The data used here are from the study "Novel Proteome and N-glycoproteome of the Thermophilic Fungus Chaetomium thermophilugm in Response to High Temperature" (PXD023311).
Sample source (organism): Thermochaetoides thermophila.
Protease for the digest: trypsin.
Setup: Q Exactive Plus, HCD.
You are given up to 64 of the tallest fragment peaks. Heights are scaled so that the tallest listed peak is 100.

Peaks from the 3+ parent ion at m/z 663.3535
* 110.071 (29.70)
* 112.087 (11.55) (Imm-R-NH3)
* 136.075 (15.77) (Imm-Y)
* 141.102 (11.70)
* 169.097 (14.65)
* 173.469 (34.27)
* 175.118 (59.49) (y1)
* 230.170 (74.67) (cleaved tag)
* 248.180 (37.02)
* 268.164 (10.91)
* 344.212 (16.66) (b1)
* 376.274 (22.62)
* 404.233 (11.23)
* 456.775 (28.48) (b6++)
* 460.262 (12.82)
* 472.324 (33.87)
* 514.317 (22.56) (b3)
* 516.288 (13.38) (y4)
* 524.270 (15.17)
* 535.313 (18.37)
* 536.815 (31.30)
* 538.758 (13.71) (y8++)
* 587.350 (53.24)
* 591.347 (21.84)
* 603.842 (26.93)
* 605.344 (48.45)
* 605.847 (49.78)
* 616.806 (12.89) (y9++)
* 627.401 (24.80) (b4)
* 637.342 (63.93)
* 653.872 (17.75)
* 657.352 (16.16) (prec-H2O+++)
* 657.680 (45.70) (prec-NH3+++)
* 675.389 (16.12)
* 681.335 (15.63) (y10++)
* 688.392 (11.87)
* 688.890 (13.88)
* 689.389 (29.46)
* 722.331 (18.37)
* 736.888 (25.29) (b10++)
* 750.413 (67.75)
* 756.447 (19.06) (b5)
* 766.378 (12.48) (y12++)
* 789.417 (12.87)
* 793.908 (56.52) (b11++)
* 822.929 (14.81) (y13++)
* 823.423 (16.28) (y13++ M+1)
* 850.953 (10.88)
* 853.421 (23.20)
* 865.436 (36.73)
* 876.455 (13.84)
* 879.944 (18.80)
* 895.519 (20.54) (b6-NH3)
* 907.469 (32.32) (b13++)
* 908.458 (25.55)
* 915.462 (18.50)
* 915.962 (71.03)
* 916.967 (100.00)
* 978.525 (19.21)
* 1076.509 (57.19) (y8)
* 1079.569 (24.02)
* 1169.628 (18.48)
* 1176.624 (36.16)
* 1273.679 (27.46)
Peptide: [+229.1629]-NLGLERPNYE[+57.0215]NLNR (prob. 70%)
Measured neutral mass: 1987.039 Da